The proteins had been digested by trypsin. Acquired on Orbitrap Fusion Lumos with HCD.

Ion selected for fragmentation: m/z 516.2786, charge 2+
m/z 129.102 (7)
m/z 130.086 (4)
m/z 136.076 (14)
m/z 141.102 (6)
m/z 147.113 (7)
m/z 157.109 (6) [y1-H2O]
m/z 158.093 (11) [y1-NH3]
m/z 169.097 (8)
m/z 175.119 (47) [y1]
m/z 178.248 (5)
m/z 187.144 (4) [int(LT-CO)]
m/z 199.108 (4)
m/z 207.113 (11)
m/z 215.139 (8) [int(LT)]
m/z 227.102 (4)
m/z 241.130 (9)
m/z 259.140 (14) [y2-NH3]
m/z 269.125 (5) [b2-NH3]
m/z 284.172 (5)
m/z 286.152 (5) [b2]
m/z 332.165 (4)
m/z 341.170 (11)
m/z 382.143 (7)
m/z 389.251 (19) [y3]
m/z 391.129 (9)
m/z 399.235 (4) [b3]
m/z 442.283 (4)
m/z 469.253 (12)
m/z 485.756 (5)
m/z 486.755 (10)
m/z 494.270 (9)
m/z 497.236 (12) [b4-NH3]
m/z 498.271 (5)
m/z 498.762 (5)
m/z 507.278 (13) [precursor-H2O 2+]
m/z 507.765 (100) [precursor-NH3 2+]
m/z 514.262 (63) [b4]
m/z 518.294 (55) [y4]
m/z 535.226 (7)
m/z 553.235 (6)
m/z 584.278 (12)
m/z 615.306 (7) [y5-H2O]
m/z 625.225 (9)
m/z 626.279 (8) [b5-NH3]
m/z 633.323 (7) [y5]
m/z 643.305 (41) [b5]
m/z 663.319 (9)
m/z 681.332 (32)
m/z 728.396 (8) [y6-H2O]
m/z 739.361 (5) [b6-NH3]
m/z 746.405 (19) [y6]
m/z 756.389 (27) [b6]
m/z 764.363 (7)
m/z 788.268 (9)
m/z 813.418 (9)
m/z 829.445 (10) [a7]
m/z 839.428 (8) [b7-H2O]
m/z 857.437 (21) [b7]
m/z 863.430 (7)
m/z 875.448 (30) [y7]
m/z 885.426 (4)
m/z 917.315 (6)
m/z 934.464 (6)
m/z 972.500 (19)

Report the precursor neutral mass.
Computed: 1030.543 Da. Method: (m/z − 1.00728) × 2.

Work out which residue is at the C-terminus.
Arginine [R].

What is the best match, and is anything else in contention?
RELDELTR, very high

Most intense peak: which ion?
The peak at m/z 507.765 comes from precursor-NH3 2+, that is, the whole peptide after loss of ammonia.

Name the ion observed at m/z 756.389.
m/z 756.389: b6, the first 6 residues (RELDEL), charge 1+.

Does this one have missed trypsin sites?
1: after R1.

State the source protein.
Aspartate--tRNA(Asp/Asn) ligase (aspS, Q2RHW1), residues 344 to 351 (other genes whose proteins hold it: 1).